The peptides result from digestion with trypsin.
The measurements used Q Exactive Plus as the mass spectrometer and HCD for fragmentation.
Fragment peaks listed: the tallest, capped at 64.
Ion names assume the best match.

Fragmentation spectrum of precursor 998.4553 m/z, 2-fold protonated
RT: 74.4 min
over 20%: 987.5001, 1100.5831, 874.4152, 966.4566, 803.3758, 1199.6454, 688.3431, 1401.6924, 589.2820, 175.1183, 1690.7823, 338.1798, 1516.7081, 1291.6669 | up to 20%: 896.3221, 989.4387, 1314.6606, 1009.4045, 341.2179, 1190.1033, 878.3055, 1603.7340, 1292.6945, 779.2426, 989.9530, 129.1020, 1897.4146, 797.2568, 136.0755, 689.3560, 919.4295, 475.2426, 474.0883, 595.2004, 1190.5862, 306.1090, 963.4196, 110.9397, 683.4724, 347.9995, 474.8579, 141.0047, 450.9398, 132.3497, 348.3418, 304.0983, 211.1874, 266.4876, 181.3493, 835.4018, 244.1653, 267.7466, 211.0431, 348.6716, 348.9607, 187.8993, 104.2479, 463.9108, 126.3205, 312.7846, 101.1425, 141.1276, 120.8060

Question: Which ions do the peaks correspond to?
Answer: Imm-Y 136.08, y1 175.12, b3 306.11, y2 338.18, y3 475.24, y4 589.28, b6 595.20, y5 688.34, b8-H2O 779.24, b8 797.26, y6 803.38, y7 874.42, b9-H2O 878.31, b9 896.32, y16++ 919.43, precursor-CH4SO++ 966.46, y8 987.50, precursor-H2O++ 989.44, precursor-NH3++ 989.95, b10 1009.40, y9 1100.58, y10 1199.65, y11 1314.66, y12 1401.69, y13 1516.71, y14 1603.73, y15 1690.78

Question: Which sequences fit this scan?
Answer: ASM(ox)SSDSDVILADVNHYR (prob. 0.99)